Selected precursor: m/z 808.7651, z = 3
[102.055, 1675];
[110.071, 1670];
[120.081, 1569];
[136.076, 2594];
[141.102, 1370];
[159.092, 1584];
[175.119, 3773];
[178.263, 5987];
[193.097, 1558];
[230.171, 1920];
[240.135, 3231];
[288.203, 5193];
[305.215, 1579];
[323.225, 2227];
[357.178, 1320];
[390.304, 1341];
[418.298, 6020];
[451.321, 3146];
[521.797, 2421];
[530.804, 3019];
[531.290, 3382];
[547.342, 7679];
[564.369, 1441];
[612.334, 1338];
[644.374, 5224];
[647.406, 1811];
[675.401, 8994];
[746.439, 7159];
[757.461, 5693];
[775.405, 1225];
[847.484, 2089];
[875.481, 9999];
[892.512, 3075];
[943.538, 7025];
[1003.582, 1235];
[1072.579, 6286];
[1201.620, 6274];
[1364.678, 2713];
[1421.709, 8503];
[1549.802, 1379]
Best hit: LEQAEK[+304.2071]GYEEWLLNEIR, 99%
Elemental formula: C103[13C]7H171N25[15N]2O34
Precursor error: +3.2 ppm
Intensity explained: 49%
Backbone bonds with an ion: 10 of 16
Precursor neutral mass: 2423.273 Da
Interpreted peaks: E immonium 102.055 | Y immonium 136.076 | W immonium 159.092 | y1+ 175.119 | y2+ 288.203 | cleaved tag 305.215 | internal-LNE 357.178 | b7-H2O++ 521.797 | b7++ 530.804 | y4+ 531.290 | b8++ 612.334 | y5+ 644.374 | y6+ 757.461 | y7+ 943.538 | b6+ 1003.582 | y8+ 1072.579 | y9+ 1201.620 | y10+ 1364.678 | y11+ 1421.709

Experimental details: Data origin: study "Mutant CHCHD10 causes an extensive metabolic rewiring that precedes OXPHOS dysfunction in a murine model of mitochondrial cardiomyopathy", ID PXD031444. Origin (species): Mus musculus. Conditions of this sample: material: heart. Proteins were cut into peptides with trypsin. The instrument was Orbitrap Fusion Lumos, and the fragmentation method was HCD.